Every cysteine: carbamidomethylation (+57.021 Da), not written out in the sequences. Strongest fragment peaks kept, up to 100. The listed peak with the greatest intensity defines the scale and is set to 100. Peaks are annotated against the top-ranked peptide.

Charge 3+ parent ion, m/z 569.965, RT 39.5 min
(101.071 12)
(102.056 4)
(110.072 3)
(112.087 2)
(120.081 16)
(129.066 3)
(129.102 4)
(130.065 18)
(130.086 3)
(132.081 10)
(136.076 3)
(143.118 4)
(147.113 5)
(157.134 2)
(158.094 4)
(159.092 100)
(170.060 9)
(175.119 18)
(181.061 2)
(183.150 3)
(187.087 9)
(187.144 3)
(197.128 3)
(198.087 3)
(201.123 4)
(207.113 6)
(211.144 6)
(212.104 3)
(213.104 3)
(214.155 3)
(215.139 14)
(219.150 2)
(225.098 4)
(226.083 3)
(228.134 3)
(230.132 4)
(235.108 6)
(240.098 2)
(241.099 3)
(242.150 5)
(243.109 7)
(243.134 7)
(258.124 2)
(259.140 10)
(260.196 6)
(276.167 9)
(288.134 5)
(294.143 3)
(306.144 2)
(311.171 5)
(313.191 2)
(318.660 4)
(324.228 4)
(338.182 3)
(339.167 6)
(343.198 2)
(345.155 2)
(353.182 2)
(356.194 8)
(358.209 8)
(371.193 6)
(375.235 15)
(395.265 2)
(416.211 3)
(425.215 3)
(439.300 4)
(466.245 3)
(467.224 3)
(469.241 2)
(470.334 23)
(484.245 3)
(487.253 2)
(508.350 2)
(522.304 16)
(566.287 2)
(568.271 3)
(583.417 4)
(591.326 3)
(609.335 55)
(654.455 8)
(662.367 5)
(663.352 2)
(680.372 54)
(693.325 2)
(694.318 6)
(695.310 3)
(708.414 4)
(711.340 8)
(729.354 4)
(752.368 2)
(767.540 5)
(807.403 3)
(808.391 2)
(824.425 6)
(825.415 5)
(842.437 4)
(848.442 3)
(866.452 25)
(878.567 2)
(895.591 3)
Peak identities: 101.07 is a1, 112.09 is immonium R-NH3, 120.08 is immonium F, 158.09 is y1-NH3, 159.09 is immonium W, 175.12 is y1, 201.12 is internal VT, 207.11 is internal SF-CO, 214.16 is internal LQ-CO, 225.10 is b2-H2O, 226.08 is b2-NH3, 228.13 is internal NL, 235.11 is internal SF, 242.15 is internal LQ, 243.11 is b2, 258.12 is internal WA, 259.14 is y2-NH3, 276.17 is y2, 288.13 is internal ASF-H2O, 306.14 is internal ASF, 338.18 is b3-H2O, 339.17 is b3-NH3, 343.20 is internal LQT, 345.16 is internal WAS, 356.19 is b3, 358.21 is y3-NH3, 375.24 is y3, 425.22 is y7-NH3(2+), 466.25 is b4-H2O, 467.22 is b4-NH3, 522.30 is y4, 568.27 is b5-NH3, 591.33 is y5-H2O, 609.34 is y5, 662.37 is y6-H2O, 663.35 is y6-NH3, 680.37 is y6, 711.34 is b7-H2O, 729.35 is b7, 824.43 is b8-H2O, 825.42 is b8-NH3, 842.44 is b8, 848.44 is y7-H2O, 866.45 is y7
Best candidate: QNLQTSGLWASFVTR
Match confidence: firm
Mods: none
Chemical formula: C76H118N22O23
Cleavages seen: 10 of 14
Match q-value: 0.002

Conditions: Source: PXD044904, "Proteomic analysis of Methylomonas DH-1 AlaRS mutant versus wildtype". The sample comes from Methylomonas sp. Sample details: strain: DH-1; material: cells; medium: nitrate mineral salts medium with 20% methane. Enzyme used for proteolysis: trypsin. Recorded with HCD fragmentation (instrument: Q Exactive Plus).